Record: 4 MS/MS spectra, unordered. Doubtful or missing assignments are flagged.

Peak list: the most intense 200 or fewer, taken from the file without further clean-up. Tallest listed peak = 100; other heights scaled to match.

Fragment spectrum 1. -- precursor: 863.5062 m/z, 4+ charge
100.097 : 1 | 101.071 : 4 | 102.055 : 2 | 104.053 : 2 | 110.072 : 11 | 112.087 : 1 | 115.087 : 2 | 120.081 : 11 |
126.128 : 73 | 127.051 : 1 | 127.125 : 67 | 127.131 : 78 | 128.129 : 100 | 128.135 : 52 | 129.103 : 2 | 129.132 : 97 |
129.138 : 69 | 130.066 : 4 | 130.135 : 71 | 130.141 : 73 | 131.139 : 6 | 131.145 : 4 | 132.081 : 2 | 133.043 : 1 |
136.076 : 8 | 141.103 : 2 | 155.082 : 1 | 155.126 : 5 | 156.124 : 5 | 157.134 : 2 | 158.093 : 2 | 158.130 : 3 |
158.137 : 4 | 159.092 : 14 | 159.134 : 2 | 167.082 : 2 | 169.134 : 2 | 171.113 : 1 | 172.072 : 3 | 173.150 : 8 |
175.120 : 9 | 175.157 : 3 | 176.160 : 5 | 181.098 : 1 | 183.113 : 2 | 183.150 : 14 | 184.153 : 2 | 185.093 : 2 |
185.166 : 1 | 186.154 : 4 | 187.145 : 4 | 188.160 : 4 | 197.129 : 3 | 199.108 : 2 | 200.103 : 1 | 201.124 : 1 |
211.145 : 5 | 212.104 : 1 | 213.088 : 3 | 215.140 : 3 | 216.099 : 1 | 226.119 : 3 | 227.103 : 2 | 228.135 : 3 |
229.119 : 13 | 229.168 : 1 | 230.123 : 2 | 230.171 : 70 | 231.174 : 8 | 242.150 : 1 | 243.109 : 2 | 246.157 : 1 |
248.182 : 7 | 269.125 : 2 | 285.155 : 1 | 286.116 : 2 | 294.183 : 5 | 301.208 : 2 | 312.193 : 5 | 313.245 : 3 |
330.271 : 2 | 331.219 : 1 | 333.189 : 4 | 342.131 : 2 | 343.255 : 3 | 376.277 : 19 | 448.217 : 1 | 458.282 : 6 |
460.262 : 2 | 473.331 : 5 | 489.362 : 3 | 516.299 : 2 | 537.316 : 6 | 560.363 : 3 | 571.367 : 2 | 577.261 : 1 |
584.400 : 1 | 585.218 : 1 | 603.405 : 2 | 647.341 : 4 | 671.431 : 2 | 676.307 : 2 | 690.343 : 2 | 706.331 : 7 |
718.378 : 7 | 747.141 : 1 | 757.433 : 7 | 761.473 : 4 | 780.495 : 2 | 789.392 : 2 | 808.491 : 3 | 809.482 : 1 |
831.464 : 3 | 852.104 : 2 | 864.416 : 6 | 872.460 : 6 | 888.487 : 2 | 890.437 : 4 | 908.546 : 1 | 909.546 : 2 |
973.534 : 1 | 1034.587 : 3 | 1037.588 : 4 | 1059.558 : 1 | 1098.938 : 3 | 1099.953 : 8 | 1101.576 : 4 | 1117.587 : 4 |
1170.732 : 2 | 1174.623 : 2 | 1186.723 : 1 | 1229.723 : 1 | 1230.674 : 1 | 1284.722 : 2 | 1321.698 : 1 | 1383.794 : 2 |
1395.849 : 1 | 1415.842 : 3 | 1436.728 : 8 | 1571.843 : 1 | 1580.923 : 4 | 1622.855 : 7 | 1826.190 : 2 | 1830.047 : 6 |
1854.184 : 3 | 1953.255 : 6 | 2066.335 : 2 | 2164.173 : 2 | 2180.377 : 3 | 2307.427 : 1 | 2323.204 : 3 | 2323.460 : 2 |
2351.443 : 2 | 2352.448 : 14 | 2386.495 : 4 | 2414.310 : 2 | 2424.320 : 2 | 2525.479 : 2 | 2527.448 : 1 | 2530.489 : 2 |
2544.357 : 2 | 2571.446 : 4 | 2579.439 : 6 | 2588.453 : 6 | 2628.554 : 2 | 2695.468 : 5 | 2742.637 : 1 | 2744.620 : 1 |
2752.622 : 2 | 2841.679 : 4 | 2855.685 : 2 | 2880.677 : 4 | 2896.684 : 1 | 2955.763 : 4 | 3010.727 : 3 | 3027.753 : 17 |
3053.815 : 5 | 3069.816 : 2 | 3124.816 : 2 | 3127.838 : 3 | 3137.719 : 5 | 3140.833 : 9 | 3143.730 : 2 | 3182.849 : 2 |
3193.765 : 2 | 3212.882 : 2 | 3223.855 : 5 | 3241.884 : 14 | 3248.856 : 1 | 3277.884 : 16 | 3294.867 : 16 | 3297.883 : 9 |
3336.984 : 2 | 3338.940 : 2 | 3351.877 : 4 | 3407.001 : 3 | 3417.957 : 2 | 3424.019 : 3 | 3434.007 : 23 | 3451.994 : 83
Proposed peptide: [TMT6plex]-AQSGPVRSGPK[TMT6plex]PFSAPK[TMT6plex]PQTSPSPK[TMT6plex] as its M+1 isotope, 55%
Observed mass: 3449.996 Da (M+1 peak)
Marked peaks: imm(Q) 101.071; imm(R-NH3) 112.087; imm(F) 120.081; reporter 126.128; reporter 127.125; reporter 127.131; reporter 128.129; reporter 128.135; reporter 129.132; reporter 129.138; reporter 130.135; reporter 130.141; reporter 131.139; reporter 131.145; whole tag 230.171; whole tag+i 231.174; b1 301.208; y1 376.277; y2 473.331; b3 516.299; y3 560.363; y13 1830.047; y18 2525.479

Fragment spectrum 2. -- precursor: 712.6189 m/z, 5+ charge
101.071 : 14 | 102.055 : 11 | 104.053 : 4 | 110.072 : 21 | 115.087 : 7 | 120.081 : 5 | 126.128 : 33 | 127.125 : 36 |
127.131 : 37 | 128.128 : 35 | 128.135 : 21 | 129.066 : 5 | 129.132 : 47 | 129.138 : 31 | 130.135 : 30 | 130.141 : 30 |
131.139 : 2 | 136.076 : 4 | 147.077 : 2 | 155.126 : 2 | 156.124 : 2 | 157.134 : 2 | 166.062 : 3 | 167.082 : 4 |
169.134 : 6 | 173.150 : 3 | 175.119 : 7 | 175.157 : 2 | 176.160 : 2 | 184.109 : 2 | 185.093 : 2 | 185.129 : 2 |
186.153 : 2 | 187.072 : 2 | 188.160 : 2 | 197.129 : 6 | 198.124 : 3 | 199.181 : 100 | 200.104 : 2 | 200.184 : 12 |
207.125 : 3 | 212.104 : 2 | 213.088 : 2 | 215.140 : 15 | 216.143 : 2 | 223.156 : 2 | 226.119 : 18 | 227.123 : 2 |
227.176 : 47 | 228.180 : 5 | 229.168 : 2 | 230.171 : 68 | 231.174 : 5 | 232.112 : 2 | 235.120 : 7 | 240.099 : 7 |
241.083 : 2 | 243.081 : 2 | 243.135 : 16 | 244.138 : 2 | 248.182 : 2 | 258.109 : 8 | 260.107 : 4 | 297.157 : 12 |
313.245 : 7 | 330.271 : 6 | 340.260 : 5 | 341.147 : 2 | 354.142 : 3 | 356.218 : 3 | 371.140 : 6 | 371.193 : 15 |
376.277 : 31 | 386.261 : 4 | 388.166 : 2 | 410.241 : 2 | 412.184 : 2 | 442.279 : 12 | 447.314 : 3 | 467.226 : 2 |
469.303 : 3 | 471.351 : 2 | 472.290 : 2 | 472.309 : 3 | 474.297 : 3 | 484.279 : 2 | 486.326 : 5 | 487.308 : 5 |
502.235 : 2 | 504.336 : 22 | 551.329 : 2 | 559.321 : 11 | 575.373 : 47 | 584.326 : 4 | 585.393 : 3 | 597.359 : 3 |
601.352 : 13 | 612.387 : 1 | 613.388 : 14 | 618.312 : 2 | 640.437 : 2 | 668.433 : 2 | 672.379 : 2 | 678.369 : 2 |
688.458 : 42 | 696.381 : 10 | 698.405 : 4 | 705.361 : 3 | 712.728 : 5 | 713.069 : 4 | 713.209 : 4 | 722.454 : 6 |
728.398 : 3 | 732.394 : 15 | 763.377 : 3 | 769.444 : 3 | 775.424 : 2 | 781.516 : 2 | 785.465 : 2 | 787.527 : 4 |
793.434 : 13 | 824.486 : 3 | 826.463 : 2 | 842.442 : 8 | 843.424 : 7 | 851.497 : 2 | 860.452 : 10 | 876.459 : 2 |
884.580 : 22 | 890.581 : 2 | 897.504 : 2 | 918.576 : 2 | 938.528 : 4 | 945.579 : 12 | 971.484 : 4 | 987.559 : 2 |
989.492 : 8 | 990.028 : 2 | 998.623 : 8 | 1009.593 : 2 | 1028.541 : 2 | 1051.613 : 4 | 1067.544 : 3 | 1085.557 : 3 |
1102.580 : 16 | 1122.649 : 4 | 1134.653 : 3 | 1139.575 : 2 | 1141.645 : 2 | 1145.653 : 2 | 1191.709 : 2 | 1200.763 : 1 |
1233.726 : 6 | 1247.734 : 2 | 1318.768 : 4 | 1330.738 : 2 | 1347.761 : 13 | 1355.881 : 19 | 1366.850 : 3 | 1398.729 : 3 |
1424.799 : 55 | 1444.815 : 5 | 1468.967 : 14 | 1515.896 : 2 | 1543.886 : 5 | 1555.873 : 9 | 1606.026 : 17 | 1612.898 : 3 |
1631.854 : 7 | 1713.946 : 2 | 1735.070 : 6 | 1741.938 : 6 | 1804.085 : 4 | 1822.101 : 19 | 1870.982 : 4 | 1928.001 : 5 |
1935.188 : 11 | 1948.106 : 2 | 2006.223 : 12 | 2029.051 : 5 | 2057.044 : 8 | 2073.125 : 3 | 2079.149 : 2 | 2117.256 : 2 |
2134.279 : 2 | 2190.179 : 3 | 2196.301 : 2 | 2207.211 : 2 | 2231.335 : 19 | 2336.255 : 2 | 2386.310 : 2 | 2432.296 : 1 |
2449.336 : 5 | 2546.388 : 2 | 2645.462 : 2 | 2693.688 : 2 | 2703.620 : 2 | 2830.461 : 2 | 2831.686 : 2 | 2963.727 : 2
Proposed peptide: LILEQMQK[TMT6plex]DPQALSEHLK[TMT6plex]NPVIAQK[TMT6plex], 99%
Modified residues: a TMT 6/10/11-plex tag on K8, a TMT 6/10/11-plex tag on K18 and a TMT 6/10/11-plex tag on K25 | Chemical formula: C151[13C]12H275N38[15N]3O44S | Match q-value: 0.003 | Observed mass: 3558.058 Da | Order not shown by the fragments: K8-D9
Marked peaks: imm(Q) 101.071; imm(E) 102.055; imm(M) 104.053; imm(H) 110.072; reporter 126.128; reporter 127.125; reporter 127.131; reporter 128.128; reporter 128.135; reporter 129.132; reporter 129.138; reporter 130.135; reporter 130.141; reporter 131.139; internal AL-CO 157.134; internal PV-CO 169.134; internal NP-CO 184.109; internal DP-CO 185.093; internal AL 185.129; internal PV 197.129; internal PQ-CO 198.124; a2 199.181; internal QA 200.104; a2+i 200.184; internal NP 212.104; internal DP 213.088; internal LE-CO 215.140; internal LE-CO+i 216.143; internal PQ 226.119; internal PQ+i 227.123; b2 227.176; b2+i 228.180; whole tag 230.171; whole tag+i 231.174; internal QM-CO 232.112; internal EQ-H2O 240.099; internal LE 243.135; internal LE+i 244.138; internal EQ 258.109; internal QM 260.107; internal PQA 297.157; b3 340.260; internal DPQ 341.147; internal SEH 354.142; internal ILE 356.218; internal LEQ 371.193; y1 376.277; internal QMQ 388.166; internal PQAL 410.241; internal DPQA 412.184; internal LSEH 467.226; b4 469.303; internal LK[TMT6plex] 471.351; internal K[TMT6plex]N 472.309; internal ILEQ 484.279; y2-H2O 486.326; y2-NH3 487.308; internal LEQM 502.235; y2 504.336; y3 575.373; internal LK[TMT6plex]N 585.393; b5 597.359; internal QK[TMT6plex]D 601.352; internal K[TMT6plex]NPV 668.433; y4 688.458; internal QK[TMT6plex]DP 698.405; internal HLK[TMT6plex]N 722.454; b6 728.398; internal MQK[TMT6plex]D 732.394; y5 787.527; y6 884.580; y7 998.623; y8 1355.881; y9 1468.967; y10 1606.026; y11 1735.070; y12-H2O 1804.085; y12 1822.101; y13 1935.188; y14 2006.223; b16-H2O 2073.125; y15-NH3 2117.256; y15 2134.279; y16 2231.335; y18 2703.620; y19 2831.686

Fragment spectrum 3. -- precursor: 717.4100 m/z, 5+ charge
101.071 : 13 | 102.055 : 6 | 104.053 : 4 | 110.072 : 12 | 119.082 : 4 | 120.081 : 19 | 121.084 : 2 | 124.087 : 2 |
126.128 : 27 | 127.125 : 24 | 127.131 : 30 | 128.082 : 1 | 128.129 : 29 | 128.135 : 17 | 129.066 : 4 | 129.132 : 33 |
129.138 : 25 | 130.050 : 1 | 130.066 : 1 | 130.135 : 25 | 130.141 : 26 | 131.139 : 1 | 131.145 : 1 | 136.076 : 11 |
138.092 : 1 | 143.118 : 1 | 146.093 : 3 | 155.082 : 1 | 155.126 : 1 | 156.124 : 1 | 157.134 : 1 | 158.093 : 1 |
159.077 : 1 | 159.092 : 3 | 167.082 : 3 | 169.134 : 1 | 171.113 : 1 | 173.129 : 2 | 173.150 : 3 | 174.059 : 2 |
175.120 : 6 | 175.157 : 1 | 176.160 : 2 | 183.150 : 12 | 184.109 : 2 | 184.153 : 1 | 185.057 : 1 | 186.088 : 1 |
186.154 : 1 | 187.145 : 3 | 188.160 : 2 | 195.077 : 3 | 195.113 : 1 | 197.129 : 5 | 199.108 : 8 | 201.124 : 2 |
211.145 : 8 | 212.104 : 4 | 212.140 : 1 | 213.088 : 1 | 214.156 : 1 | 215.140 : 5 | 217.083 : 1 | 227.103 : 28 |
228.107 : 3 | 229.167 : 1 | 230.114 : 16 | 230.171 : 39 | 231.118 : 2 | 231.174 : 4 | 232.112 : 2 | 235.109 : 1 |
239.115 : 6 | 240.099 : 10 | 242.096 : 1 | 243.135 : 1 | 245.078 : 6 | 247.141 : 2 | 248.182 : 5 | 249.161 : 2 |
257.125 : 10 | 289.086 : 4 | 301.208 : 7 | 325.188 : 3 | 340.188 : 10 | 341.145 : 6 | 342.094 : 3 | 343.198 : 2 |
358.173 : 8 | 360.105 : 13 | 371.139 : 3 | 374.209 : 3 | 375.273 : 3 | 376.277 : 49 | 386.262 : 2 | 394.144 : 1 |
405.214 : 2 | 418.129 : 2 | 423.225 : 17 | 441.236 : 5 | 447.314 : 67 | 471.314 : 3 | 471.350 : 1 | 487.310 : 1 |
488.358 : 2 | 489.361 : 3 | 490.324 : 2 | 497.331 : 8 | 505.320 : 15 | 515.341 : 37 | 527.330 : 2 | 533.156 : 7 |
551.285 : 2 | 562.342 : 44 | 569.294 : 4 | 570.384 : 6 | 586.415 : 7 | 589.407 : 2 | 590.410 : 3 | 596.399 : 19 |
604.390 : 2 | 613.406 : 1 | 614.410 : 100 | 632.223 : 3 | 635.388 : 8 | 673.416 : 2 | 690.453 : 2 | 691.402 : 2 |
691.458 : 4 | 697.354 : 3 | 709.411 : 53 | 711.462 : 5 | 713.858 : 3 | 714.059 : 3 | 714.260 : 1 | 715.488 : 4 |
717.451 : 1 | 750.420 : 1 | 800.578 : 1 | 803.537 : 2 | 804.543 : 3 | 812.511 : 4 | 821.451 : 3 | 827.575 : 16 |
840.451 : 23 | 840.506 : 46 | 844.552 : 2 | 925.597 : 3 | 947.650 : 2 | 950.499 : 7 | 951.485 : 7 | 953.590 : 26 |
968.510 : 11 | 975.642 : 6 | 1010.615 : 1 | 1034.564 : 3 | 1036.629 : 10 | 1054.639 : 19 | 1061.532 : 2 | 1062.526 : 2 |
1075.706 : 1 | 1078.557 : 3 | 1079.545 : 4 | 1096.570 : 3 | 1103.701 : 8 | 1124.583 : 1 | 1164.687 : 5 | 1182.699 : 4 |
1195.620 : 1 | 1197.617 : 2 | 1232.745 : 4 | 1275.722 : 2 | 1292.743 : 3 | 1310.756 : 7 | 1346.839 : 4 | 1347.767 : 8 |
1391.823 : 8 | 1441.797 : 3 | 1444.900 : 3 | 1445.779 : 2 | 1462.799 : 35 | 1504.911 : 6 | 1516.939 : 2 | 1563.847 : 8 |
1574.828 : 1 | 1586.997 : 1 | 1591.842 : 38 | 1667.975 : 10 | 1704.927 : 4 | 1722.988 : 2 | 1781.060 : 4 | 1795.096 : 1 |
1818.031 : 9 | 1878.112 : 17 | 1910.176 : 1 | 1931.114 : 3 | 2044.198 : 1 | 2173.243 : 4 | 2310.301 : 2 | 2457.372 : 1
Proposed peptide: [TMT6plex]-QK[TMT6plex]LFQEDDEIPLYLK[TMT6plex]GGVADALLYR as its M+1 isotope, 99%
Modified residues: a TMT 6/10/11-plex tag on the N-terminus, a TMT 6/10/11-plex tag on K2 and a TMT 6/10/11-plex tag on K15 | Chemical formula: C157[13C]12H268N35[15N]3O46 | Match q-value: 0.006 | Observed mass: 3582.014 Da (M+1 peak) | Order not shown by the fragments: Q1-K2, L3-F4, G16-V18, A21-Y24
Marked peaks: imm(Q) 101.071; imm(E) 102.055; imm(F) 120.081; imm(F)+i 121.084; reporter 126.128; reporter 127.125; reporter 127.131; reporter 128.129; reporter 128.135; reporter 129.132; reporter 129.138; reporter 130.135; reporter 130.141; reporter 131.139; reporter 131.145; imm(Y) 136.076; y1-NH3 158.093; y1 175.120; whole tag 230.171; whole tag+i 231.174; y5 635.388; b2 715.488; y6 750.420; a3 800.578; y7 821.451; a4 947.650; b4 975.642; y10 1034.564; a5 1075.706; b5 1103.701; b6 1232.745; b7 1347.767; y11 1391.823; b8-NH3 1445.779; b8 1462.799; y12 1504.911; a9 1563.847; b9-NH3 1574.828; b9 1591.842; y13 1667.975; b10 1704.927; y14 1781.060; y15 1878.112

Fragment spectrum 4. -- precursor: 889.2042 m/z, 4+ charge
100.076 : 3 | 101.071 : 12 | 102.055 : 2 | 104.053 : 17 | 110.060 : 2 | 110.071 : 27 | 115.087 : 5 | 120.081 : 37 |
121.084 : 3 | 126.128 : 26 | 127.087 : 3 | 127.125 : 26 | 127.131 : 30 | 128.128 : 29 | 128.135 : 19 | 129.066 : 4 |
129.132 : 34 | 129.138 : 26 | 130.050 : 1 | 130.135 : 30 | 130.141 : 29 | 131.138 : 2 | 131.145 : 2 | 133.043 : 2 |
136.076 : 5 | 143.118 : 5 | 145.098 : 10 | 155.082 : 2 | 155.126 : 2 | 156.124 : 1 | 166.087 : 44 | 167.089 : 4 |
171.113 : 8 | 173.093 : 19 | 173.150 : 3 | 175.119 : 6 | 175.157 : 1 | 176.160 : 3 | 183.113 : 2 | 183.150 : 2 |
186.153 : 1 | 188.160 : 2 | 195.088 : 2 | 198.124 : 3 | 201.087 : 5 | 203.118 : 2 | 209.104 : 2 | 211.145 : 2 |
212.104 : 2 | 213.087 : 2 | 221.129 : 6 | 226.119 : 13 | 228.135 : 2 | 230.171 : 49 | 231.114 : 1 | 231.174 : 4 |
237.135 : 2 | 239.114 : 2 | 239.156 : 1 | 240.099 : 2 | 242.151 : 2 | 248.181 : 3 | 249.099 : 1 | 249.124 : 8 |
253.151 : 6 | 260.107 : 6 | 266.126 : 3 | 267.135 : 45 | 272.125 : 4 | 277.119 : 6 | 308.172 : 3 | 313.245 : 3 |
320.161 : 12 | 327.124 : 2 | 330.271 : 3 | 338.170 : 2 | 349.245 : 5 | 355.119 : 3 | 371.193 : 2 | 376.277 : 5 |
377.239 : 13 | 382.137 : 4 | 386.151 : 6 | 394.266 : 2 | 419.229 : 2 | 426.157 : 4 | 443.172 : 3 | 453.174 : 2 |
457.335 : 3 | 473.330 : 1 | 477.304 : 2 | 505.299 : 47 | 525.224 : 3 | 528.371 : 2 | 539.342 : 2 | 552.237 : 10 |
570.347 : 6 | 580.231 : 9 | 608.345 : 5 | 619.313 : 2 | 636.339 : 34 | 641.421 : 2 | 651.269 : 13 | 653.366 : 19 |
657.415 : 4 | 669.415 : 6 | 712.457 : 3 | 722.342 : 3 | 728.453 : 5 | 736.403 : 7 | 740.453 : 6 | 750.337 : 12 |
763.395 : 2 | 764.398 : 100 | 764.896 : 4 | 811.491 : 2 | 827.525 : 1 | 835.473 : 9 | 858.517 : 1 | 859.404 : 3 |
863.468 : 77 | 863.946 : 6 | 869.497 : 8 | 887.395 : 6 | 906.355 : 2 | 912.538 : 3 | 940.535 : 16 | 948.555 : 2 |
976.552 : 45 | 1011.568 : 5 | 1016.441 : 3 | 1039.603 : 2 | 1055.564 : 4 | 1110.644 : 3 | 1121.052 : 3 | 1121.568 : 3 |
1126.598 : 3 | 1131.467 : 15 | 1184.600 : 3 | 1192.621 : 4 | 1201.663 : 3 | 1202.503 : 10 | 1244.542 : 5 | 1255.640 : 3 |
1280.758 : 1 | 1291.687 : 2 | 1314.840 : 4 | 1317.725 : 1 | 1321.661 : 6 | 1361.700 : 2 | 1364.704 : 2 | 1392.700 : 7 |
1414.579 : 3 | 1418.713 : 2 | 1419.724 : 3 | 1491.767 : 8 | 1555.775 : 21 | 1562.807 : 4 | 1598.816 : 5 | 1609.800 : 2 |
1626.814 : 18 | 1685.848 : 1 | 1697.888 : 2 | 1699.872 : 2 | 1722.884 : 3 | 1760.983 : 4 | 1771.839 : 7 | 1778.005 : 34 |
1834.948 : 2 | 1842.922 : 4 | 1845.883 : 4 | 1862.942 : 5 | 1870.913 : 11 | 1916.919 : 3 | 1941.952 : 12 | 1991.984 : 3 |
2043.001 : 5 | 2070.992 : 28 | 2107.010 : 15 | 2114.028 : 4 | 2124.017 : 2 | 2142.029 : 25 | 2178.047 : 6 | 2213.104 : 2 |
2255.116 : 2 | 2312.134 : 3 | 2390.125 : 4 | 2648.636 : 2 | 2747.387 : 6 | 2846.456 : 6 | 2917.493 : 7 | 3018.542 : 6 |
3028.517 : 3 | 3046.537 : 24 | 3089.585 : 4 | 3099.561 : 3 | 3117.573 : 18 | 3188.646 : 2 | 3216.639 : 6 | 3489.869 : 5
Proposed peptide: [TMT6plex]-FQMQVLPQC[Carbamidomethyl]GHAVHEDAPDK[TMT6plex]VAEAVATF, 99%
Modified residues: a TMT 6/10/11-plex tag on the N-terminus, carbamidomethylation on C9 and a TMT 6/10/11-plex tag on K20 | Chemical formula: C152[13C]8H247N39[15N]2O46S2 | Observed mass: 3552.788 Da | Cleavage: one end was not made by the enzyme | Order not shown by the fragments: P7-Q8, V13-H14, P18-D19
Marked peaks: imm(Q) 101.071; imm(E) 102.055; imm(M) 104.053; imm(H) 110.071; imm(F) 120.081; imm(F)+i 121.084; reporter 126.128; reporter 127.125; reporter 127.131; reporter 128.128; reporter 128.135; reporter 129.132; reporter 129.138; reporter 130.135; reporter 130.141; reporter 131.138; reporter 131.145; imm(C(cam)) 133.043; internal AV-CO 143.118; internal AT-CO 145.098; internal AT-H2O 155.082; y1 166.087; y1+i 167.089; internal AV 171.113; internal AT 173.093; internal LP-CO 183.150; internal GH 195.088; internal PQ-CO 198.124; internal AE 201.087; internal HA 209.104; internal LP 211.145; internal PD 213.087; internal PQ 226.119; internal QV 228.135; whole tag 230.171; whole tag+i 231.174; internal VH 237.135; internal AVA 242.151; y2-H2O 249.124; internal QM 260.107; internal GHA 266.126; y2 267.135; internal AEA 272.125; internal HAV 308.172; y3-H2O 320.161; y3 338.170; a1 349.245; internal C[Carbamidomethyl]GH 355.119; internal VAEA 371.193; b1 377.239; internal HED 382.137; internal PQC[Carbamidomethyl] 386.151; y4-H2O 419.229; internal C[Carbamidomethyl]GHA 426.157; internal PQC[Carbamidomethyl]G 443.172; internal HEDA 453.174; internal K[TMT6plex]V 457.335; a2 477.304; b2 505.299; internal K[TMT6plex]VA 528.371; internal PDK[TMT6plex] 570.347; internal PQC[Carbamidomethyl]GH 580.231; a3 608.345; b3-NH3 619.313; b3 636.339; internal PQC[Carbamidomethyl]GHA 651.269; internal K[TMT6plex]VAE 657.415; internal PDK[TMT6plex]V 669.415; a4 736.403; internal PDK[TMT6plex]VA 740.453; b4 764.398; a5 835.473; b5 863.468; internal PDK[TMT6plex]VAE 869.497; a6 948.555; b6 976.552; b8 1201.663; b9 1361.700; b10 1418.713; b11 1555.775; a12 1598.816; b12-NH3 1609.800; b12 1626.814; b27-H2O^2 1685.848; a14 1834.948; b14 1862.942; b15 1991.984; b16 2107.010; b17 2178.047; b19 2390.125; b20 2747.387; b21 2846.456; b22 2917.493; a23 3018.542; b23-H2O 3028.517; b23 3046.537; a24 3089.585; b24-H2O 3099.561; b24 3117.573; a25 3188.646; b25 3216.639

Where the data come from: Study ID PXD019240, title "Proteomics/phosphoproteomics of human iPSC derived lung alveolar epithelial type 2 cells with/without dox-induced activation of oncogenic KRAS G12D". The origin of the sample is Homo sapiens. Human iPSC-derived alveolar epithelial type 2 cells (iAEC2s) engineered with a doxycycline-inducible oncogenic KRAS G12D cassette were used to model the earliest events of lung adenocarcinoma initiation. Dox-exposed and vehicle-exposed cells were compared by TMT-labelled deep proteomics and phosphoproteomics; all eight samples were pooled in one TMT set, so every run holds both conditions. Digestion was done with trypsin. Run on Q Exactive HF-X. Charge deconvolution was applied to those fragments whose charge was readable.